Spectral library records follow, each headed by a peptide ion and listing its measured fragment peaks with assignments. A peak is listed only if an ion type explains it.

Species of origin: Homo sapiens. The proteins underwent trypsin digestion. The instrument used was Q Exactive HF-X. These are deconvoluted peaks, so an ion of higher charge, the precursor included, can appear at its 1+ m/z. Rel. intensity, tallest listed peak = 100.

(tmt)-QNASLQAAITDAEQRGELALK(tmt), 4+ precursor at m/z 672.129
101.071 = 9 "imm. Q"
200.103 = 4 "int. QA"
230.170 = 33 "intact tag"
242.150 = 7 "int. LQ"
358.230 = 4 "b1"
376.276 = 38 "y1"
489.360 = 12 "y2"
543.309 = 8 "b3"
560.397 = 9 "y3"
612.331 = 37 "b4-H2O"
630.341 = 45 "b4"
725.414 = 22 "b5-H2O"
743.425 = 27 "b5"
859.545 = 5 "y6"
871.484 = 17 "b6"
942.523 = 33 "b7"
1013.558 = 9 "b8"
1143.704 = 15 "y8"
1272.746 = 5 "y9"
1343.789 = 100 "y10"
1458.811 = 19 "y11"
1559.860 = 60 "y12"
1672.944 = 27 "y13"
1743.979 = 27 "y14"
1815.017 = 24 "y15"
1943.077 = 4 "y16"
Certainty: very strong, 99%

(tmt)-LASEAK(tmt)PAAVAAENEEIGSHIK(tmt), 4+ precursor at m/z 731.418
102.055 = 17 "imm. E"
110.071 = 42 "imm. H"
225.098 = 8 "int. SH"
226.082 = 6 "int. EN-H2O"
230.170 = 58 "intact tag"
240.134 = 9 "int. PAA"
244.093 = 10 "int. EN"
282.119 = 8 "int. GSH"
315.259 = 6 "a1"
343.254 = 12 "b1"
373.135 = 6 "int. ENE"
376.275 = 88 "y1"
414.291 = 7 "b2"
489.359 = 66 "y2"
626.418 = 58 "y3"
630.366 = 9 "b4"
701.402 = 5 "b5"
713.450 = 25 "y4"
752.463 = 8 "y5-H2O"
770.472 = 21 "y5"
883.556 = 35 "y6"
994.588 = 7 "y7-H2O"
1012.599 = 9 "y7"
1030.667 = 11 "a6"
1058.660 = 80 "b6"
1198.757 = 5 "a8"
1226.751 = 28 "b8"
1255.684 = 5 "y9"
1269.793 = 7 "a9"
1297.787 = 80 "b9"
1368.864 = 9 "a10"
1396.856 = 77 "b10"
1467.893 = 83 "b11"
1538.931 = 100 "b12"
1639.978 = 6 "a13"
1667.973 = 52 "b13"
1782.014 = 31 "b14"
1883.063 = 7 "a15"
1911.058 = 52 "b15"
2012.102 = 6 "a16"
2023.079 = 7 "b16-NH3"
2040.100 = 48 "b16"
2210.208 = 6 "b18"
Certainty: very strong, 99%